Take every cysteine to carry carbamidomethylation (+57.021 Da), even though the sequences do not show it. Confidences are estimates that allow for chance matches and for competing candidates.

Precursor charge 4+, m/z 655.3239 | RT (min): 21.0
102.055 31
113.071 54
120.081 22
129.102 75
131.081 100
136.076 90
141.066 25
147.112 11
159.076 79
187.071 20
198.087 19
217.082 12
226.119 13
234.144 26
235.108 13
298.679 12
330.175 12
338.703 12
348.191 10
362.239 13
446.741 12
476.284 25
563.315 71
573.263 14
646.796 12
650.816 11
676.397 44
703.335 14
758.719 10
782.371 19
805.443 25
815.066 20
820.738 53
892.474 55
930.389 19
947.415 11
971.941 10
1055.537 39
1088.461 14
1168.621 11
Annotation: 147.112: y1 | 234.144: y2 | 362.239: y3 | 476.284: y4 | 563.315: y5 | 676.397: y6 | 338.703: y6^2+ | 805.443: y7 | 892.474: y8 | 446.741: y8^2+ | 1055.537: y9 | 1168.621: y10 | 758.719: y20^3+ | 820.738: y22^3+ | 159.076: b2 | 1088.461: b11 | 782.371: b15^2+ | 971.941: b18^2+ | 129.102: y1-18 | 141.066: b2-18 | 198.087: b3-18 | 131.081: a2 | 650.816: parent-18^4+ | 187.071: internal-GE | 217.082: internal-ES | 235.108: internal-SF | 330.175: internal-SNK | 348.191: internal-SFL | 102.055: Imm-E | 120.081: Imm-F | 136.076: Imm-Y
Proposed sequence: GTGEESREGGQKSFLYSELSNKSK
Match confidence: 99%
Also possible: -
Molecular formula: C110H176N32O42
Calculated mass: 2617.2620 Da
Backbone bonds with an ion: 13 of 23
Protein's organism: Homo sapiens
Measured neutral mass: 2617.266 Da
Order not fixed by the main ion series: G1-T2, G3-E4, E5-Q11, K12-F14

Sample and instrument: Taxon: Homo sapiens. The sample: material: ejaculated spermatozoa. Digestion enzyme: trypsin. Fragmentation: HCD.